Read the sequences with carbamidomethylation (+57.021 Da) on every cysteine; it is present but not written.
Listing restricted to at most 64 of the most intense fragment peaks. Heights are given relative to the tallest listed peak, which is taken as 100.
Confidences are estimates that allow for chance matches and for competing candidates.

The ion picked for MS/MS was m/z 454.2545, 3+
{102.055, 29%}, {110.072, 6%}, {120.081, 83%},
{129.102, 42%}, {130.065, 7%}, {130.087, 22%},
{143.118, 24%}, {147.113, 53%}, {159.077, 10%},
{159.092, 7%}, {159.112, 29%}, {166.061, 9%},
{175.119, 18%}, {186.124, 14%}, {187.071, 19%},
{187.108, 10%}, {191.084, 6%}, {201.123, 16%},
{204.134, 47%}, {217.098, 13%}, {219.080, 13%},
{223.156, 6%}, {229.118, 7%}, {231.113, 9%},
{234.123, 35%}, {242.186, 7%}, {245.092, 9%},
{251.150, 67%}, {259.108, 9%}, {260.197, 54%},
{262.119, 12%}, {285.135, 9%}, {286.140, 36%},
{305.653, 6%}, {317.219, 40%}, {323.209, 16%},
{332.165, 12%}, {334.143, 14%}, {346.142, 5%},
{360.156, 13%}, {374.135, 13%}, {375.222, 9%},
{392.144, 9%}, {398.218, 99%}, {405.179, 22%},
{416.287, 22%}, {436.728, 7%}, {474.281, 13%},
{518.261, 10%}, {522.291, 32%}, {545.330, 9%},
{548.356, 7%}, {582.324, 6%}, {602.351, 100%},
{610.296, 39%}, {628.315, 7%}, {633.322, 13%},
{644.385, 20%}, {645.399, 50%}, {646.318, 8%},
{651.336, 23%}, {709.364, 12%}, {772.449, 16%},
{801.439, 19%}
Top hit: SVM[+15.9949]ALAGIGEVLGK [near certain, 99%]
Molecular formula: C59H105N15O19S
Theoretical neutral mass: 1359.7432 Da
Precursor error: -1.1 ppm
Bonds covered: 12 of 13
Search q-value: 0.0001
Protein match: Barrier-to-autointegration factor (banf1, Q6P026)
Taxon: Danio rerio
Order not fixed by the main ion series: S1-V2
Ions assigned:
  102.055 imm(E)
  129.102 y1-H2O
  130.087 y1-NH3
  147.113 y1
  159.112 y3^2
  186.124 y2-H2O
  187.108 b2
  204.134 y2
  286.140 int. GEV
  317.219 y3
  332.165 int. M[+15.9949]AL
  334.143 b3
  405.179 b4
  416.287 y4
  518.261 b5
  545.330 y5
  582.324 b7-CH4SO
  602.351 y6
  628.315 b7-H2O
  646.318 b7
  772.449 y8

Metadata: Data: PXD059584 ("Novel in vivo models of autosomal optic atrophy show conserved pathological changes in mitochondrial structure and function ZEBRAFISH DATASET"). The sample is from Danio rerio. The sample: material: larval heads. Digestion: trypsin. MS/MS acquired on Q Exactive. Fragment m/z values are singly charged equivalents where a charge could be assigned, and as recorded otherwise.